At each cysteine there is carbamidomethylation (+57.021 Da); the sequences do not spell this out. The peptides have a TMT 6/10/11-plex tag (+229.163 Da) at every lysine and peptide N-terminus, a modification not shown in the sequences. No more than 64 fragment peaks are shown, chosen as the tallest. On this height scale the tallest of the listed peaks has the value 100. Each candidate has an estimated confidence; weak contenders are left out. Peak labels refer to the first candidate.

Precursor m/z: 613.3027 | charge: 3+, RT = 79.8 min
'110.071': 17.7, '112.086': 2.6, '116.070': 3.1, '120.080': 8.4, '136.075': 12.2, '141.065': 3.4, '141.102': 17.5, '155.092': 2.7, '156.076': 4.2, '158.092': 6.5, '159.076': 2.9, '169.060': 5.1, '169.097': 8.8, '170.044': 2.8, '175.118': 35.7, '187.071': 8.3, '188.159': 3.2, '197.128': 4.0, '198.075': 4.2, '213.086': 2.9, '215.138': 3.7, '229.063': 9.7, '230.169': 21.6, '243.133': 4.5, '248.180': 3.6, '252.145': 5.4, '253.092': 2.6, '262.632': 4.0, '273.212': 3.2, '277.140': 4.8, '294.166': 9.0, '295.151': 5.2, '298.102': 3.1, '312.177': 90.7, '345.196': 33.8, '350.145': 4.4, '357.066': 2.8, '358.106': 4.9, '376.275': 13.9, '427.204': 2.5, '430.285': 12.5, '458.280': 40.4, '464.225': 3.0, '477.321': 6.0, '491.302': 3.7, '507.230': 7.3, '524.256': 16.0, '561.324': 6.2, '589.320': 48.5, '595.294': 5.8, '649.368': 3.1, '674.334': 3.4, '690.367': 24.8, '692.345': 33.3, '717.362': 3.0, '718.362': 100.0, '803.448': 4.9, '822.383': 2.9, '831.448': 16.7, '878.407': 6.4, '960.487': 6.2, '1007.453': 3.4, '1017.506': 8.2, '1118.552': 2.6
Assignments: imm(H) at 110.071; imm(R-NH3) at 112.086; internal PA-CO at 141.102; y1-NH3 at 158.092; internal EG-CO at 159.076; internal EG-H2O at 169.060; internal PA at 169.097; y1 at 175.118; internal EG at 187.071; internal PD at 213.086; internal EI-CO at 215.138; intact tag at 230.169; internal EI at 243.133; internal DH at 253.092; y4 2+ at 262.632; y2-H2O at 294.166; y2-NH3 at 295.151; y2 at 312.177; b1 at 345.196; internal PDH at 350.145; y3 at 427.204; a2 at 430.285; b2 at 458.280; y4-NH3 at 507.230; y4 at 524.256; a3 at 561.324; b3 at 589.320; y5 at 595.294; y6-H2O at 674.334; a4 at 690.367; y6 at 692.345; b4 at 718.362; a5 at 803.448; b5 at 831.448; y8 at 878.407; b6 at 960.487; y9 at 1007.453; b7 at 1017.506
Possible peptides:
#1 DIMEIEGEPAPDHR (prob. 99%)
Modifications: only the fixed ones
Molecular formula: C75[13C]4H125N20[15N]O27S
Monoisotopic mass: 1836.8879 Da
Precursor error: -0.9 ppm
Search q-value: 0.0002
Protein match: Microtubule-actin cross-linking factor 1, isoforms 1/2/3/4/5 (MACF1, Q9UPN3)
Neutral mass: 1836.886 Da
Residues the ladder does not order: none

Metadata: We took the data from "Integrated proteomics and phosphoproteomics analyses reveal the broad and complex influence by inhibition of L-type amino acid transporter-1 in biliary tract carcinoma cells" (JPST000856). Source organism: Homo sapiens. The sample: strain: KKU-100; material: biliary tract cancer cells; extract: whole proteome. Protein cleavage by trypsin. MS/MS acquired on Q Exactive.